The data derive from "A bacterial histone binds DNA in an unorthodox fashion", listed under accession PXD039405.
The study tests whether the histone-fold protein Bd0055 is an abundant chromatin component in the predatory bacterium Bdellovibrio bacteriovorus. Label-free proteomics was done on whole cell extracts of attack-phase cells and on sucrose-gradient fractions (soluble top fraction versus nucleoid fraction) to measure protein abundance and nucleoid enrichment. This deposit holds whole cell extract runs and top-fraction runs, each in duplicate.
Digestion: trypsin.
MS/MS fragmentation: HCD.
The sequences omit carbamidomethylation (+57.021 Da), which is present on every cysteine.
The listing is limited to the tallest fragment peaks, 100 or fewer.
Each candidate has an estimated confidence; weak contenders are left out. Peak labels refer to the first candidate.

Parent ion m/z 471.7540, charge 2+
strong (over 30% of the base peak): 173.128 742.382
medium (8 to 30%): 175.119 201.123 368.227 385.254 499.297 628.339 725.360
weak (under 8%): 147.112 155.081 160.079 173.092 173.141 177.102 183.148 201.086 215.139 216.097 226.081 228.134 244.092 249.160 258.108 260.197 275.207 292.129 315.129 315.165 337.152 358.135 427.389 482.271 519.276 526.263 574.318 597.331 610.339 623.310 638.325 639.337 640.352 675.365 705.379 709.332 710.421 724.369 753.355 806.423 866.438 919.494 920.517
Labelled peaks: y1 (175.119), y3 (385.254), y4 (499.297), y5 (628.339), y6 (742.382), b2 (201.123), b3 (315.165), y3-NH3 (368.227), y4-NH3 (482.271), y6-H2O (724.369), y6-NH3 (725.360), a2 (173.128), internal-NE-CO (216.097), internal-NE-H2O (226.081), internal-IN (228.134), internal-NE (244.092), internal-NEN (358.135)
Ranked matches:
- SINENPLR	very high
PTMs: none
Precursor mass error: +0.4 ppm
Explained intensity: 78%
Neutral mass: 941.493 Da
Residues the ladder does not order: S1-I2, P6-L7